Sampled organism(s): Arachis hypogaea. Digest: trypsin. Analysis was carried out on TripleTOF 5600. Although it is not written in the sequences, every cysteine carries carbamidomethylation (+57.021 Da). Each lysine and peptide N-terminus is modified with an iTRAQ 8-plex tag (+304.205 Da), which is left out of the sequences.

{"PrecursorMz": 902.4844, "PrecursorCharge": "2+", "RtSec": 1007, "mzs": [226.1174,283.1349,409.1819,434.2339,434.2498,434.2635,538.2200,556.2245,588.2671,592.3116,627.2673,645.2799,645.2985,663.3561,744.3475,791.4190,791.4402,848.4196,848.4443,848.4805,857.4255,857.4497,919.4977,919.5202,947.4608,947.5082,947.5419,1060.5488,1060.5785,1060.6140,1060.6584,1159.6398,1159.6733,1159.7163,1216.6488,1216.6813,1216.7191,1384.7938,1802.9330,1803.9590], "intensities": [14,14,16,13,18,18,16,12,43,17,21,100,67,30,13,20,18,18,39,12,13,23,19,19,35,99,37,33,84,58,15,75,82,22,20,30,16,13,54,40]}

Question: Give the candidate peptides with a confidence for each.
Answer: EGTAQGVLVGPAGGSEA
How sure: 99%
Other contenders: none close

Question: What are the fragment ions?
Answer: internal-GPA at 226.1174, b(1) at 434.2498, y(7) at 588.2671, y(8)-H2O at 627.2673, y(8) at 645.2799, b(4) at 663.3561, y(9) at 744.3475, b(5) at 791.4190, b(6) at 848.4443, y(10) at 857.4255, b(7) at 947.5082, b(8) at 1060.5785, b(9) at 1159.6733, b(10) at 1216.6813, b(12) at 1384.7938

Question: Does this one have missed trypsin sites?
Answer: None were missed.

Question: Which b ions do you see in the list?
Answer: b1, b4, b5, b6, b7, b8, b9, b10 and b12.

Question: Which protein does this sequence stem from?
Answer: Prefoldin subunit 2 (Ahy_A07g036891, A0A445CHA5), residues 344 to 360; number of other genes with the same peptide: 1.

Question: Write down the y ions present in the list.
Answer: y7, y8, y9 and y10.